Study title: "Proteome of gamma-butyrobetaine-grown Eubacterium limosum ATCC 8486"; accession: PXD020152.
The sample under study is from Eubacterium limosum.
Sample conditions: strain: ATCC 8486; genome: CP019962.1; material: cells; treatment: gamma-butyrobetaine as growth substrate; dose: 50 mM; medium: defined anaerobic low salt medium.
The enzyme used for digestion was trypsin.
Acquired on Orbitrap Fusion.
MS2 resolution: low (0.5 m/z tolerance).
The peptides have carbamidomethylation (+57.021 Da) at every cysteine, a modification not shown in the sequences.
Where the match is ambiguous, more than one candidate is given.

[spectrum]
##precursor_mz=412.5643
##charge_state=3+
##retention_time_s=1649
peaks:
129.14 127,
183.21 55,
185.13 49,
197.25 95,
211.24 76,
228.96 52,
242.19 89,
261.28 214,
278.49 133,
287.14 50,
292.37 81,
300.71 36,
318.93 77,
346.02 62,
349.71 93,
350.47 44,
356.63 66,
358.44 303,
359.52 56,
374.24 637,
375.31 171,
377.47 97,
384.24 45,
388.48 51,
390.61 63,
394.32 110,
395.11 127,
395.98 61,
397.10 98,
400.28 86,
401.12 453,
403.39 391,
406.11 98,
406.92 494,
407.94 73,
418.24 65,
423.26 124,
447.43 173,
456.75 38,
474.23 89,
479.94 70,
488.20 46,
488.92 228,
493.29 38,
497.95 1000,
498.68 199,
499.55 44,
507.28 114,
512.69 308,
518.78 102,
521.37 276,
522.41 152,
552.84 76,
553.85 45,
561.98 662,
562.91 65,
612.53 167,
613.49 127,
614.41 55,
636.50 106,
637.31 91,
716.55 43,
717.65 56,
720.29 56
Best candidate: IKPFNDFINK
Reliability: almost certain
Next best: none
PTMs: none | Calculated mass: 1234.6710 Da | Mass error: +0.1 ppm | Intensity explained: 44% | Order not fixed by the main ion series: P3-N5, N9-K10
Fragment ions: 129.14: y1-H2O; 242.19: b2; 261.28: y2; 300.71: b5++; 318.93: y5++; 358.44: b6++; 374.24: y3; 375.31: y3 isotope; 406.92: precursor-H2O+++; 497.95: y8++; 521.37: y4; 561.98: y9++; 636.50: y5